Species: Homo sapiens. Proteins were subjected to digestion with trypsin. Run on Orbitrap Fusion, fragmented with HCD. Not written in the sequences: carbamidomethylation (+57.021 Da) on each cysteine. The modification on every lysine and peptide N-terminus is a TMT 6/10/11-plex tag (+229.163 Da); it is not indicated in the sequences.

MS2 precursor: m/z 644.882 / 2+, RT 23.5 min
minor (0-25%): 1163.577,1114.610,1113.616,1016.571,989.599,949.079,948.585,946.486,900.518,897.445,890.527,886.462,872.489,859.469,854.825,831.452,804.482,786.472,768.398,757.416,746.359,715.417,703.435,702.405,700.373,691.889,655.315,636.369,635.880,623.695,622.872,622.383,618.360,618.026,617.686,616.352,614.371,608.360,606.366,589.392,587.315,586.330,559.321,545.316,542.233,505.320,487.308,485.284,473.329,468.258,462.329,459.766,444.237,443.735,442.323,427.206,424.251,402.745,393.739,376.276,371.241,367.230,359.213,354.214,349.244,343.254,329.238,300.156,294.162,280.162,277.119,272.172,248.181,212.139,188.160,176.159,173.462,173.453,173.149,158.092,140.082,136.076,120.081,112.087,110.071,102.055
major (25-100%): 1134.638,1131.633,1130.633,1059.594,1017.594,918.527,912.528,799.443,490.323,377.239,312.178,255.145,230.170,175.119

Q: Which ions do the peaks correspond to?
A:
y1: 175.12
y2: 272.17
y3: 371.24
y4: 485.28
y5: 586.33
y6: 700.37
y7: 799.44
y8: 912.53
b1: 377.24
b2: 490.32
b3: 589.39
b4: 703.44
b5: 804.48
b6: 918.53
b7: 1017.59
y1-NH3: 158.09
y2-NH3: 255.15
y3-NH3: 354.21
y4-NH3: 468.26
b5-H2O: 786.47
b6-H2O: 900.52
a1: 349.24
a2: 462.33
a6: 890.53
a7: 989.60
prec-H2O++: 635.88
prec-NH3++: 636.37
immonium R-NH3: 112.09
immonium F: 120.08
whole tag: 230.17

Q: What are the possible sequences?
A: FIVNTNVPR [0.99]